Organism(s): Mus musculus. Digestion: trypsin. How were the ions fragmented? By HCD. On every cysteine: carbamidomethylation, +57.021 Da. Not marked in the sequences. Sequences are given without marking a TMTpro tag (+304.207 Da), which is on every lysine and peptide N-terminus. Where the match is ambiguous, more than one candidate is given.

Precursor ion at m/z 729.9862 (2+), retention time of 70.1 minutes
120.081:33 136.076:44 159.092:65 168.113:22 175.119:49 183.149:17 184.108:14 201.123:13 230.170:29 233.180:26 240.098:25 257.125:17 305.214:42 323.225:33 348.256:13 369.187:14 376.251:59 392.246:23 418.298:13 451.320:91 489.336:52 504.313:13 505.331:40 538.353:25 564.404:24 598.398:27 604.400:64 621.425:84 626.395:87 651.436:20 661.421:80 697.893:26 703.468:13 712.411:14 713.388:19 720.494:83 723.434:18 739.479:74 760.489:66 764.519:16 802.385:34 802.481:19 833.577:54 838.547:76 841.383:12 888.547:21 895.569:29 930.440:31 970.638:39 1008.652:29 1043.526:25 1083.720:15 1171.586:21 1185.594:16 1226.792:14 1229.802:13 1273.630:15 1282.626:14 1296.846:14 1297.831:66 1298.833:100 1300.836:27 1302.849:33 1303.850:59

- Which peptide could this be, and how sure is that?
  ALHLVGLK [near certain]

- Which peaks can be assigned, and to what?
  305.214 [whole tag], 348.256 [a1], 376.251 [b1], 451.320 [y1], 489.336 [b2], 564.404 [y2], 598.398 [a3], 604.400 [y3-NH3], 621.425 [y3], 626.395 [b3], 703.468 [y4-NH3], 720.494 [y4], 739.479 [b4], 833.577 [y5], 838.547 [b5], 895.569 [b6], 970.638 [y6], 1008.652 [b7], 1083.720 [y7]

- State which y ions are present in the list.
  y1, y2, y3, y4, y5, y6 and y7.

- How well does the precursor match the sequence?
  Taking 729.9862 as the calculated m/z, the error equals 0.0 ppm.